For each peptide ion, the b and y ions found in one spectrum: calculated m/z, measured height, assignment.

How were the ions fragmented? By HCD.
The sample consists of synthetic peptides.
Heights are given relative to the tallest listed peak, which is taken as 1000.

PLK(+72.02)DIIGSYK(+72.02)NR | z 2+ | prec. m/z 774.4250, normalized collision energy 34
175.12,715 (y_1)
211.14,220 (b_2)
411.26,381 (b_3)
489.28,63 (y_3)
526.29,584 (b_4)
639.37,175 (b_5)
652.34,105 (y_4)
739.37,131 (y_5)
796.39,1000 (y_6)
909.48,718 (y_7)
1022.56,336 (y_8)
1137.59,720 (y_9)
1337.71,467 (y_10)
1450.79,117 (y_11)

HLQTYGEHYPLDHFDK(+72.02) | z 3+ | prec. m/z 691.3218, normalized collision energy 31
110.07,1000 (y_1++)
219.13,139 (y_1)
251.15,203 (b_2)
334.16,159 (y_2)
367.16,3 (y_5++)
379.21,50 (b_3)
415.20,5 (b_7++)
472.23,31 (y_7++)
480.26,70 (b_4)
481.23,91 (y_3)
483.73,542 (b_8++)
553.76,28 (y_8++)
565.26,27 (b_9++)
613.78,33 (b_10++)
618.29,69 (y_4)
643.32,68 (b_5)
670.33,18 (b_11++)
700.34,19 (b_6)
727.84,41 (b_12++)
733.32,32 (y_5)
796.37,4 (b_13++)
796.85,22 (y_12++)
829.38,368 (b_7)
846.40,35 (y_6)
911.41,11 (y_14++)
927.42,48 (b_15++)
943.45,446 (y_7)
966.44,74 (b_8)
967.95,16 (y_15++)
1106.52,64 (y_8)
1129.51,46 (b_9)
1243.57,6 (y_9)
1339.64,7 (b_11)
1454.67,16 (b_12)

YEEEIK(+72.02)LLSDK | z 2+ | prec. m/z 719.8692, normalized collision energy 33
147.11,173 (y_1)
262.14,196 (y_2)
293.11,884 (b_2)
349.17,729 (y_3)
388.23,17 (y_6++)
422.16,233 (b_3)
444.77,51 (y_7++)
462.26,619 (y_4)
551.20,183 (b_4)
575.34,641 (y_5)
664.28,31 (b_5)
775.46,839 (y_6)
864.40,36 (b_6)
888.54,525 (y_7)
977.48,18 (b_7)
1017.58,440 (y_8)
1146.63,1000 (y_9)
1275.67,250 (y_10)

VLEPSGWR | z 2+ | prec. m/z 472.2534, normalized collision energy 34
175.12,417 (y_1)
213.16,340 (b_2)
301.66,128 (y_5++)
361.20,26 (y_2)
418.22,68 (y_3)
505.25,155 (y_4)
602.30,1000 (y_5)
731.35,390 (y_6)
844.43,121 (y_7)

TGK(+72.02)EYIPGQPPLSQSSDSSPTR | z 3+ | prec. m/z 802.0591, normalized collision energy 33
175.12,491 (y_1)
359.19,136 (b_3)
373.22,79 (y_3)
488.24,126 (b_4)
547.28,203 (y_5)
631.30,100 (y_12++)
651.30,203 (b_5)
662.31,85 (y_6)
679.83,1000 (y_13++)
749.34,79 (y_7)
764.38,182 (b_6)
820.90,83 (y_16++)
836.37,246 (y_8)
964.43,106 (y_9)
1046.52,81 (b_9)
1051.47,249 (y_10)
1164.55,74 (y_11)
1261.60,374 (y_12)
1358.65,384 (y_13)

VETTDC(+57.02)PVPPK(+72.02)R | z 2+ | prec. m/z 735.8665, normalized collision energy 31
175.12,845 (y_1)
229.12,337 (b_2)
330.17,242 (b_3)
375.24,413 (y_2)
472.29,108 (y_3)
569.34,1000 (y_4)
648.81,34 (b_11++)
706.27,18 (b_6)
765.46,639 (y_6)
1242.61,32 (y_10)

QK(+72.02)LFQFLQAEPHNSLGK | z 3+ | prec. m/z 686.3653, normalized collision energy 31
147.11,125 (y_1)
159.11,16 (y_3++)
204.13,253 (y_2)
295.17,22 (b_4++)
317.22,27 (y_3)
328.18,18 (y_6++)
329.18,265 (b_2)
359.20,109 (b_5++)
376.71,217 (y_7++)
404.25,67 (y_4)
432.73,119 (b_6++)
441.23,13 (y_8++)
442.27,134 (b_3)
476.75,77 (y_9++)
489.28,62 (b_7++)
518.29,174 (y_5)
540.78,34 (y_10++)
589.33,192 (b_4)
597.32,43 (y_11++)
655.35,191 (y_6)
670.85,89 (y_12++)
717.39,231 (b_5)
734.88,4 (y_13++)
752.40,1000 (y_7)
808.41,73 (y_14++)
864.46,222 (b_6)
864.96,30 (y_15++)
881.45,211 (y_8)
927.48,6 (b_15++)
952.48,393 (y_9)
955.99,2 (b_16++)
977.55,55 (b_7)
1080.54,265 (y_10)
1105.60,6 (b_8)
1176.64,11 (b_9)
1193.63,120 (y_11)
1305.68,4 (b_10)
1340.70,66 (y_12)
1468.75,10 (y_13)

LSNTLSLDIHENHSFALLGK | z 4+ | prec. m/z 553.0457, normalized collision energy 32
147.11,884 (y_1)
159.11,54 (y_3++)
201.12,667 (b_2)
204.13,847 (y_2)
315.17,144 (b_3)
317.22,214 (y_3)
416.21,19 (b_4)
430.30,195 (y_4)
455.91,64 (y_12+++)
494.26,298 (y_13+++)
501.34,173 (y_5)
529.30,337 (b_5)
558.30,94 (y_10++)
626.83,752 (y_11++)
648.41,134 (y_6)
669.35,383 (b_18+++)
683.37,249 (y_12++)
735.44,308 (y_7)
740.88,736 (y_13++)
797.42,419 (y_14++)
840.94,1000 (y_15++)
872.50,351 (y_8)
897.48,194 (y_16++)
948.00,409 (y_17++)
986.54,269 (y_9)
1115.58,149 (y_10)
1252.64,96 (y_11)

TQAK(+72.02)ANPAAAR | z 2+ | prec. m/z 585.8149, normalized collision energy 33
175.12,106 (y_1)
230.11,450 (b_2)
246.16,49 (y_2)
301.15,154 (b_3)
317.19,39 (y_3)
388.23,19 (y_4)
435.74,27 (y_8++)
471.26,16 (y_9++)
485.28,316 (y_5)
501.27,38 (b_4)
535.29,9 (y_10++)
572.30,11 (b_5)
599.33,260 (y_6)
670.36,637 (y_7)
870.48,362 (y_8)
941.52,1000 (y_9)

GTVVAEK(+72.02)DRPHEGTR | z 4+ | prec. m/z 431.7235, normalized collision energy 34
159.08,123 (b_2)
175.12,223 (y_1)
258.14,27 (b_3)
300.15,11 (y_5++)
333.19,188 (y_3)
348.67,37 (y_6++)
357.21,12 (b_4)
389.87,25 (y_9+++)
426.73,255 (y_7++)
432.88,26 (y_10+++)
456.56,132 (y_11+++)
462.23,83 (y_4)
484.24,160 (y_8++)
489.58,45 (y_12+++)
584.30,470 (y_9++)
599.29,36 (y_5)
648.82,462 (y_10++)
684.34,1000 (y_11++)
696.34,148 (y_6)
696.35,148 (b_12++)
733.87,158 (y_12++)
967.47,14 (y_8)

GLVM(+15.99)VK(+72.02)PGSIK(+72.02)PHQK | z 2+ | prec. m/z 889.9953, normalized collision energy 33
147.11,138 (y_1)
171.11,51 (b_2)
270.18,138 (b_3)
275.17,52 (y_2)
412.23,64 (y_3)
417.22,231 (b_4)
509.28,451 (y_4)
516.29,128 (b_5)
709.40,45 (y_5)
716.40,60 (b_6)
966.54,62 (y_8)
1063.59,1000 (y_9)
1263.71,211 (y_10)
1362.77,82 (y_11)